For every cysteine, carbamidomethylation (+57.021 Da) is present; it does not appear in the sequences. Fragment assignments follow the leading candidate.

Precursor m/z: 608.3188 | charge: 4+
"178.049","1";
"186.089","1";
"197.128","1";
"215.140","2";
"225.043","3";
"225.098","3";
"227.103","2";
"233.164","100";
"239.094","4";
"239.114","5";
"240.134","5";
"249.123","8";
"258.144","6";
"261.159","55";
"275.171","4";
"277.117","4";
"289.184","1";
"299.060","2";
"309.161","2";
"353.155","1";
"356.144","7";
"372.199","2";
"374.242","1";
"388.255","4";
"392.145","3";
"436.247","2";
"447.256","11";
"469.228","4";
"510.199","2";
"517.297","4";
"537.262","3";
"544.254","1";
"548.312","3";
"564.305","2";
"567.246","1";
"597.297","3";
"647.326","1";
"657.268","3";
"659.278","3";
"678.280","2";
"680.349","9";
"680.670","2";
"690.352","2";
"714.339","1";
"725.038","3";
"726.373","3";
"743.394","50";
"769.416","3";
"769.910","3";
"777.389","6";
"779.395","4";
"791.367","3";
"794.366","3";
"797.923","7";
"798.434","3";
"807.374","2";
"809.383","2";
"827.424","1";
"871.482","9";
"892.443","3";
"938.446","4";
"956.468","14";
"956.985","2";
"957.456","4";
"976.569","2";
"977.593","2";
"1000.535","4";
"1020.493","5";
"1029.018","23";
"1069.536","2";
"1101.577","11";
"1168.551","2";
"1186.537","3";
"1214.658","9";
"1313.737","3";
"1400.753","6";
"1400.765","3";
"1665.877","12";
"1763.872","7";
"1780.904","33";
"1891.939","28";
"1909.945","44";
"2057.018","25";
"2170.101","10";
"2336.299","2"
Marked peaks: 233.164 (a2), 261.159 (b2), 743.394 (y6), 1909.945 (y17), 1780.904 (y16), 1891.939 (y17-H2O), 2057.018 (y18), 1029.018 (y18²⁺), 1665.877 (y15), 1101.577 (y9), 2170.101 (y19), 1214.658 (y10), 871.482 (y7), 249.123 (int(FE-CO)), 1763.872 (y16-NH3), 356.144 (int(PEE)), 797.923 (y14²⁺), 258.144 (y2-NH3), 1020.493 (y18-NH3²⁺), 388.255 (y3), 1000.535 (y8), 277.117 (int(FE)), 517.297 (y4), 469.228 (int(PEEI)), 275.171 (y2), 769.416 (y13²⁺), 392.145 (int(FED)), 225.098 (int(HS)), 1400.765 (y12), 1313.737 (y11), 726.373 (y6-NH3), 227.103 (int(PE)), 372.199 (y6²⁺), 215.140 (int(LT)), 1069.536 (b19-H2O²⁺), 436.247 (y7²⁺), 374.242 (b3), 353.155 (int(AGHS)), 197.128 (int(LT-H2O))
Likeliest peptide: IFLFEDAGHSVLTEKPEEIQK 99%
Elemental formula: C111H172N26O35; Calculated mass: 2429.2478 Da; Matched intensity: 77%; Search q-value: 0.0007; Source protein: Alpha/beta hydrolase fold protein (Fjoh_4606, A5FB12); Residues: 286-306; Taxon: Flavobacterium johnsoniae

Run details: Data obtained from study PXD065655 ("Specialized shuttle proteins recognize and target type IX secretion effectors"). This sample is of Flavobacterium johnsoniae origin. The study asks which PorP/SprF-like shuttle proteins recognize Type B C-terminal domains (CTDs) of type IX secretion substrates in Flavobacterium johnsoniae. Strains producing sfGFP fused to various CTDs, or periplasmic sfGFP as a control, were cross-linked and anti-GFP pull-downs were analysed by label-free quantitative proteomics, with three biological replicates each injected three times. The sample: strain: CJ1827 (streptomycin-resistant derivative of ATCC 17061); material: cell lysate; medium: Casitone Yeast Extract (CYE); extract: anti-GFP co-immunoprecipitation after DSSO cross-linking. Digestion enzyme: trypsin. Instrument: Q Exactive Plus. Charge deconvolution was applied to those fragments whose charge was readable.